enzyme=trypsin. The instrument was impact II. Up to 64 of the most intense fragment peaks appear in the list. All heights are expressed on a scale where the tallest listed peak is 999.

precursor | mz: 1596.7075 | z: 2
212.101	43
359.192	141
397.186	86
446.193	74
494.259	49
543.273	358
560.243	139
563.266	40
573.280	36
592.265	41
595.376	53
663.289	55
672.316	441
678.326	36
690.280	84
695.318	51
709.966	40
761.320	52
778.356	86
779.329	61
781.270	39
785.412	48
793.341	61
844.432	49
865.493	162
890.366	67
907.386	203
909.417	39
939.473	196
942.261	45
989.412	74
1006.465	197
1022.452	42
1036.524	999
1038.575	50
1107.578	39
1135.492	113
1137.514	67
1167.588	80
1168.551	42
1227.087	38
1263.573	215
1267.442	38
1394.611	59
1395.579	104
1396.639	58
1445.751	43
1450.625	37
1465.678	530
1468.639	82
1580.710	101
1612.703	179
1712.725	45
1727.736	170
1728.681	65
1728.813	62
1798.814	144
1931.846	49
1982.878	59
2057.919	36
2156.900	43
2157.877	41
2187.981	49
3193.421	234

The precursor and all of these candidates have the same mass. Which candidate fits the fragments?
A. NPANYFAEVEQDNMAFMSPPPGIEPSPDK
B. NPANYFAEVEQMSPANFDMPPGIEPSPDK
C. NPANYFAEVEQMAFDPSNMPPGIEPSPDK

The answer is C, NPANYFAEVEQMAFDPSNMPPGIEPSPDK.

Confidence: confident, 99%
Fragment ions: 1036.524 is y10 | 1465.678 is y14 | 672.316 is y6 | 543.273 is y5 | 1263.573 is b11 | 907.386 is b8 | 1006.465 is b9 | 939.473 is y9 | 1612.703 is b14 | 1727.736 is b15 | 1798.814 is y17 | 359.192 is y3 | 560.243 is b5 | 1135.492 is b10 | 1580.710 is y15 | 397.186 is b4 | 778.356 is b7 | 690.280 is b6-NH3 | 1167.588 is y11 | 989.412 is b9-NH3 | 890.366 is b8-NH3 | 1394.611 is b12 | 761.320 is b7-NH3 | 494.259 is internal-PPGIE | 785.412 is y7 | 2156.900 is b19 | 212.101 is b2 | 2057.919 is y19